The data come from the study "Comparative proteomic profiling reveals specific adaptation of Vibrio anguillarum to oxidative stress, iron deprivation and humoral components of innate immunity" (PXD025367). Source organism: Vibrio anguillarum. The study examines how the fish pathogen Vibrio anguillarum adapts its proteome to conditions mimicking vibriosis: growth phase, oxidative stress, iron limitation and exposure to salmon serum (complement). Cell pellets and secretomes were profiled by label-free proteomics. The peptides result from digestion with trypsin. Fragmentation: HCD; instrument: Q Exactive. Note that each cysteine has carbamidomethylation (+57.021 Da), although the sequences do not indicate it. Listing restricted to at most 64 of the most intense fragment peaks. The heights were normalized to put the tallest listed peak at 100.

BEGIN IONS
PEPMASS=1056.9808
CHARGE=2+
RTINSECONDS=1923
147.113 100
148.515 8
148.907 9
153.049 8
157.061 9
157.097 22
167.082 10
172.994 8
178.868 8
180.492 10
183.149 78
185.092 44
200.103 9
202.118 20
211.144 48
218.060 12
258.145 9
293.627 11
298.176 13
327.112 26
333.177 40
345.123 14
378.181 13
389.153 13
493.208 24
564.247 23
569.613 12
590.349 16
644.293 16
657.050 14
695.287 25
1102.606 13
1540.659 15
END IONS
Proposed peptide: LPSCGFSSQAAQALMACGEK (confidence 0.90)
Modified residues: only the fixed ones | Chemical formula: C87H141N25O30S3 | Calculated monoisotopic mass: 2111.9438 Da | Precursor error: +1.5 ppm | Matched intensity: 73% | Bonds covered: 7 of 19 | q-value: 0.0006 | From protein: Glutaredoxin (DYL72_02780, A0A191W588) | Protein positions: 26-45 | Taxon: Vibrio anguillarum
Marked peaks: 147.113 -> y1, 183.149 -> a2, 211.144 -> b2, 185.092 -> internal PS, 333.177 -> y3, 327.112 -> internal PSC-18, 695.287 -> y6, 493.208 -> y4, 564.247 -> y5, 157.097 -> internal PS-28, 644.293 -> b6-18, 345.123 -> internal PSC, 298.176 -> b3, 218.060 -> internal CG, 167.082 -> internal PS-18, 200.103 -> internal QA, 258.145 -> y2-18